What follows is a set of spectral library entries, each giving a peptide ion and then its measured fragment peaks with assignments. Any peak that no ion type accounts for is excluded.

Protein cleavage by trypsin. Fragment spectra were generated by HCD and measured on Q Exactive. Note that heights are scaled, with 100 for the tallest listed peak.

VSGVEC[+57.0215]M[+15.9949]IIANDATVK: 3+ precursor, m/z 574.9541
[102.056,23] Imm-E
[129.103,63] y1-H2O+
[147.113,36] y1+
[159.113,28] a2+
[187.108,33] b2+
[201.123,9] y4-NH3++
[226.119,13] b3-H2O+
[244.131,9] b3+
[301.114,11] int. AND
[343.200,11] b4+
[347.228,21] y3+
[647.334,24] y6+
[718.373,100] y7+
[779.307,30] b7+
[831.461,56] y8+
Estimated probability: 0.99